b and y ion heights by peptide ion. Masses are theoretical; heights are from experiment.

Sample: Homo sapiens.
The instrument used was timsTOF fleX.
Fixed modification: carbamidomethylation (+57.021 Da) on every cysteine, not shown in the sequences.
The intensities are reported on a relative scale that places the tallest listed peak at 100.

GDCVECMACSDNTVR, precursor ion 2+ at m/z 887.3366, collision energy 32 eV
274.187 58 y2
333.086 51 b3
375.235 8 y3
432.155 54 b4
489.278 46 y4
561.197 52 b5
604.305 32 y5
691.337 26 y6
721.228 15 b6
851.368 35 y7
852.268 38 b7
922.405 100 y8
923.306 6 b8
1053.445 45 y9
1083.336 26 b9
1170.368 34 b10
1213.476 82 y10
1342.518 30 y11
1399.438 37 b12

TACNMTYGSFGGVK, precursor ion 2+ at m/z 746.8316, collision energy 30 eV
651.346 58 y7
679.254 68 b6
814.409 36 y8
1046.498 33 y10
1160.541 100 y11

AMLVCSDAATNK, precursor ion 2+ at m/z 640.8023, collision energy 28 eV
316.169 50 b3
415.237 42 b4
433.241 57 y4
504.278 45 y5
619.305 36 y6
662.300 34 b6
706.337 77 y7
777.327 51 b7
848.364 25 b8
866.367 96 y8
965.436 100 y9
1020.449 32 b10
1078.520 76 y10

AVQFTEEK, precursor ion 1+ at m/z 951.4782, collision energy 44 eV
405.198 74 y3
446.240 100 b4
547.287 51 b5
805.373 67 b7
880.441 26 y7